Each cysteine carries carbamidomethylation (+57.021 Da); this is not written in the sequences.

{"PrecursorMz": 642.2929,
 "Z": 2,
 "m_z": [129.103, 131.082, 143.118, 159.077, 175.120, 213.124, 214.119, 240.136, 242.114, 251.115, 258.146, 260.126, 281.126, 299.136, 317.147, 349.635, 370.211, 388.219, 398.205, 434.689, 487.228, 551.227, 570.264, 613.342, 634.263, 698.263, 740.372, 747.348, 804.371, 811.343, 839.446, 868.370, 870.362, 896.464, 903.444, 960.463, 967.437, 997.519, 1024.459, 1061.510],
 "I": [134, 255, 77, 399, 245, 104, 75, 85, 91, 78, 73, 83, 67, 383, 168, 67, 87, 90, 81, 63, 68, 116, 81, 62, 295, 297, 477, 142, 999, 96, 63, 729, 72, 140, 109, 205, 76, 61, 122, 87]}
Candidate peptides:
1. SATGVGIM[Oxidation]M[Oxidation]NDR, confident
Elemental formula: C49H86N16O20S2
Calculated mass: 1282.5646 Da
Share of listed intensity explained: 76%
Measured neutral mass: 1282.571 Da
Identified fragments: y1 at 175.12, y4 at 551.23, y5 at 698.26, y6 at 811.34, y7 at 868.37, y7++ at 434.69, y8 at 967.44, y9 at 1024.46, b2 at 159.08, b3 at 260.13, b4 at 317.15, y4-CH4SO at 487.23, y5-CH4SO at 634.26, y6-CH4SO at 747.35, y7-CH4SO at 804.37, y8-CH4SO at 903.44, y9-CH4SO at 960.46, y10-CH4SO at 1061.51, b3-H2O at 242.11, b4-H2O at 299.14, b5-H2O at 398.21, a2 at 131.08, internal GVG at 214.12, internal TGV-H2O at 240.14, internal TGV at 258.15

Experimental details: In terms of species, the sample is from Arabidopsis thaliana. Proteins were cut into peptides with trypsin. Recorded on Q Exactive.